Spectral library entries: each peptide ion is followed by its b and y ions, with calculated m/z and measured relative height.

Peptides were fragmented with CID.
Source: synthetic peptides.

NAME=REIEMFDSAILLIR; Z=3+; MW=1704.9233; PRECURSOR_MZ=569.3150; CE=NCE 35
175.119 ... 6% <y1>
201.147 ... 1% <y3++>
288.203 ... 46% <y2>
314.231 ... 7% <y5++>
393.266 ... 2% <y7++>
399.235 ... 1% <b3>
401.287 ... 55% <y3>
403.697 ... 4% <b6++>
450.779 ... 1% <y8++>
461.210 ... 4% <b7++>
504.726 ... 16% <b8++>
514.371 ... 61% <y4>
524.313 ... 5% <y9++>
528.278 ... 4% <b4>
540.245 ... 53% <b9++>
589.834 ... 1% <y10++>
596.787 ... 39% <b10++>
627.455 ... 49% <y5>
653.329 ... 99% <b11++>
654.355 ... 17% <y11++>
659.318 ... 10% <b5>
698.492 ... 8% <y6>
709.871 ... 100% <b12++>
710.897 ... 17% <y12++>
766.413 ... 46% <b13++>
785.524 ... 5% <y7>
806.387 ... 5% <b6>
900.551 ... 4% <y8>
921.413 ... 4% <b7>
1008.445 ... 1% <b8>
1079.483 ... 14% <b9>
1192.567 ... 4% <b10>

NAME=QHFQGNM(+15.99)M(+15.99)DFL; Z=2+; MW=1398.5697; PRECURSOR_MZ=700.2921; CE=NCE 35
279.170 ... 8% <y2>
299.640 ... 1% <b5++>
394.197 ... 2% <y3>
413.193 ... 7% <b3>
503.697 ... 2% <b8++>
541.252 ... 21% <b4>
561.211 ... 23% <b9++>
598.273 ... 3% <b5>
634.745 ... 100% <b10++>
636.263 ... 9% <y10++>
688.268 ... 6% <y5>
712.316 ... 2% <b6>
802.311 ... 4% <y6>
859.352 ... 17% <b7>
987.391 ... 4% <y8>
1006.387 ... 4% <b8>
1121.414 ... 8% <b9>
1134.459 ... 4% <y9>

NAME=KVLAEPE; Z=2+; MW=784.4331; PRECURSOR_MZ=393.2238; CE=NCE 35
148.060 ... 2% <y1>
228.171 ... 4% <b2>
245.113 ... 92% <y2>
319.697 ... 7% <b6++>
341.255 ... 18% <b3>
374.156 ... 16% <y3>
412.292 ... 18% <b4>
445.193 ... 10% <y4>
541.334 ... 100% <b5>
558.277 ... 5% <y5>
638.387 ... 4% <b6>

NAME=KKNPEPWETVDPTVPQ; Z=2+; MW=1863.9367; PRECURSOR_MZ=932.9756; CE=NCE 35
343.198 ... 2% <y3>
541.298 ... 39% <y5>
597.336 ... 5% <b5>
656.325 ... 1% <y6>
662.830 ... 1% <b11++>
711.357 ... 2% <b12++>
761.880 ... 4% <b13++>
811.415 ... 74% <b14++>
856.441 ... 1% <y8>
859.941 ... 11% <b15++>
868.928 ... 2% <y15++>
880.468 ... 2% <b7>
1009.510 ... 8% <b8>
1110.558 ... 1% <b9>
1209.626 ... 9% <b10>
1268.616 ... 5% <y11>
1324.653 ... 100% <b11>
1494.711 ... 3% <y13>
1522.754 ... 2% <b13>
1608.754 ... 1% <y14>
1621.822 ... 92% <b14>

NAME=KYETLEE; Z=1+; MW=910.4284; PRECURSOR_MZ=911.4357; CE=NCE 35
292.166 ... 4% <b2>
390.187 ... 1% <y3>
421.208 ... 14% <b3>
491.235 ... 3% <y4>
522.256 ... 6% <b4>
620.277 ... 3% <y5>
635.340 ... 67% <b5>
764.383 ... 100% <b6>
783.341 ... 13% <y6>